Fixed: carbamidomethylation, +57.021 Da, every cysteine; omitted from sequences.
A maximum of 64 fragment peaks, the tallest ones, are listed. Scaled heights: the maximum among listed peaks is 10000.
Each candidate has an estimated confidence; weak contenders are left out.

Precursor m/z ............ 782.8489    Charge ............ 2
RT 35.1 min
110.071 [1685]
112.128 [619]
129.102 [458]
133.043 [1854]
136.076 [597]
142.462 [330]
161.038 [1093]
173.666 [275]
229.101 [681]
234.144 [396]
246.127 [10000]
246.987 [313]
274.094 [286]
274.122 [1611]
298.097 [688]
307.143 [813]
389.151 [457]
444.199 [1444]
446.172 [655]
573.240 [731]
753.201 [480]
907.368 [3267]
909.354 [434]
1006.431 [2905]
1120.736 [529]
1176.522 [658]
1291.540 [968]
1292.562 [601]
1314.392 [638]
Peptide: CIDGIVGNYEHCK
Confidence: 99%
PTMs: only the fixed ones | Theoretical neutral mass: 1563.6810 Da | Explained intensity: 77% | Backbone bonds with an ion: 8 of 12 | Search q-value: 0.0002 | From protein: Aspartate ammonia-lyase (aspA, S6A927) | Precursor neutral mass: 1563.683 Da | Order not fixed by the main ion series: C1-I2, G7-Y9, C12-K13
Explained peaks:
110.071 [1685] [imm(H)]
112.128 [619] [n/a]
129.102 [458] [y1-H2O]
133.043 [1854] [a1]
136.076 [597] [imm(Y)]
142.462 [330] [n/a]
161.038 [1093] [n/a]
173.666 [275] [n/a]
229.101 [681] [n/a]
234.144 [396] [n/a]
246.127 [10000] [a2]
246.987 [313] [n/a]
274.094 [286] [n/a]
274.122 [1611] [b2]
298.097 [688] [int HC]
307.143 [813] [y2]
389.151 [457] [b3]
444.199 [1444] [y3]
446.172 [655] [b4]
573.240 [731] [y4]
753.201 [480] [n/a]
907.368 [3267] [y7]
909.354 [434] [n/a]
1006.431 [2905] [y8]
1120.736 [529] [n/a]
1176.522 [658] [n/a]
1291.540 [968] [n/a]
1292.562 [601] [n/a]
1314.392 [638] [n/a]

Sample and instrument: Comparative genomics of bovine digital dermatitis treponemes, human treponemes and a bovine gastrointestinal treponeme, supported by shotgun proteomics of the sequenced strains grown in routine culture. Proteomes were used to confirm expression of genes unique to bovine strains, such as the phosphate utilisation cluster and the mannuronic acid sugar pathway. Experimental condition: organism: Treponema pedis; material: cell pellet. Cleavage enzyme: trypsin. For these measurements the instrument was Q Exactive.